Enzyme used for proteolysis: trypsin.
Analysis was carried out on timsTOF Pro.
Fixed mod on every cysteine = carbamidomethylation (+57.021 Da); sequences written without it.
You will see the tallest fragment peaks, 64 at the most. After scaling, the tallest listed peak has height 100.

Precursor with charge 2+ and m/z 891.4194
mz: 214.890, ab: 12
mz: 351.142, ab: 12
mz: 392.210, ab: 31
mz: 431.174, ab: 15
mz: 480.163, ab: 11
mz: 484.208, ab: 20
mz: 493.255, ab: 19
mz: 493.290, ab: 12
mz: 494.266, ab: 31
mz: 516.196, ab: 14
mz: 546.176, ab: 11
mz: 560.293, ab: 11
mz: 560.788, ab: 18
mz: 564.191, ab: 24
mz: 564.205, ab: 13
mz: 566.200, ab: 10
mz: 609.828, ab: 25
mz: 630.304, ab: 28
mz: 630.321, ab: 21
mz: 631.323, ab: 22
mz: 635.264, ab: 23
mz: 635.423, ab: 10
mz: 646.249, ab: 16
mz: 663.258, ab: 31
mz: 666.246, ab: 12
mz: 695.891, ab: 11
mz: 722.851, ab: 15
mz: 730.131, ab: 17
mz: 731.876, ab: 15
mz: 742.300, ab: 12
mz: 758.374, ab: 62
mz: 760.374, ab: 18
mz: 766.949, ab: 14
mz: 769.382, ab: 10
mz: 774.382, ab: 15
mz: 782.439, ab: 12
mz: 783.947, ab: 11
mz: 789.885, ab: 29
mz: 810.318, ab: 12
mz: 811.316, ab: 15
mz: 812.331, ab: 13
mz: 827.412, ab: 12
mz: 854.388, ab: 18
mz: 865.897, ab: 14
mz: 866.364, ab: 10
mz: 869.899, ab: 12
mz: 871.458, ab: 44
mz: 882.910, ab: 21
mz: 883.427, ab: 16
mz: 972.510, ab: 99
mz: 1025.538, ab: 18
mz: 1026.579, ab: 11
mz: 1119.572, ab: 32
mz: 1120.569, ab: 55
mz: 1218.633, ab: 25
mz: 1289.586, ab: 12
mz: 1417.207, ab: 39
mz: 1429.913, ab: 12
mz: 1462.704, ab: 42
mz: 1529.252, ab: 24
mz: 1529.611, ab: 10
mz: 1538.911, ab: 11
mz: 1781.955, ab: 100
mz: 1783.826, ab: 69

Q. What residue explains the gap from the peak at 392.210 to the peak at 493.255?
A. gap=101.045; residue=threonine (T); residue mass=101.048

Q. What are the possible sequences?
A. GFDEDVFTIQHTSTGK
Confidence: 99%
Runners-up: -

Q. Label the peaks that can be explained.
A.
ion	m/z
y4	392.210
y5	493.255
y6	630.321
y7	758.374
y8	871.458
y9	972.510
y10	1119.572
y10++	560.293
y11	1218.633
y11++	609.828
y13	1462.704
y13++	731.876
b5	564.191
b6	663.258
b7	810.318
b11	1289.586
y13-H2O++	722.851
y15-NH3++	854.388
b5-H2O	546.176
a6	635.264
p-NH3++	882.910

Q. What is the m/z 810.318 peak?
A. That peak, m/z 810.318, is b7: the first 7 residues (GFDEDVF), charge 1+.

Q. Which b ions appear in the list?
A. b5, b6, b7 and b11.